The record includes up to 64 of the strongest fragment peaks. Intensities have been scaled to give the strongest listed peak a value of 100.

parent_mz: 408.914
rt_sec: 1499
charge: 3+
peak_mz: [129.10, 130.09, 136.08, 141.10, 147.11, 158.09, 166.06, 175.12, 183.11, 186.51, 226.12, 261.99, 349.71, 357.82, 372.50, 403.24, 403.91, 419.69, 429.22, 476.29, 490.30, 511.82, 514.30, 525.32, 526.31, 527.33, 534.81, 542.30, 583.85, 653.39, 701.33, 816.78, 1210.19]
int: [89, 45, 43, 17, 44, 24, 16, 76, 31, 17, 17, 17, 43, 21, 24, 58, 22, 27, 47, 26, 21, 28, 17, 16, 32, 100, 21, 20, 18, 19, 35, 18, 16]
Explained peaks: y1 at 175.12; y5 at 527.33; y10 2+ at 534.81; b3 2+ at 158.09; b4 at 429.22; b5 at 542.30; b6 2+ at 349.71; b9 2+ at 490.30; y10-NH3 2+ at 526.31; parent-NH3 3+ at 403.24
Proposed sequence: RASNLRPALAR
Conf.: almost certain, 99%
Also possible: none
Mods: none
Molecular formula: C51H93N21O14
Calculated mass: 1223.7211 Da
Protein match: Ribosomal silencing factor RsfS (rsfS, Q1LQA9)
Position in protein: 147-157
Organism: Cupriavidus metallidurans
Observed mass: 1223.720 Da

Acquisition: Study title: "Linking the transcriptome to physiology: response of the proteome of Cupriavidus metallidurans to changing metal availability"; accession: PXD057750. Organism of origin: Cupriavidus metallidurans CH34. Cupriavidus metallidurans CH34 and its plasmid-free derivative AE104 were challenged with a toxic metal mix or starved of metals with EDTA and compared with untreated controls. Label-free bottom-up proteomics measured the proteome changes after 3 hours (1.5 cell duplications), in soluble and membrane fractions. Sample details: medium: Tris-buffered mineral salt medium with sodium gluconate. Protease: trypsin. MS instrument: Orbitrap Exploris 480 | fragmentation: HCD.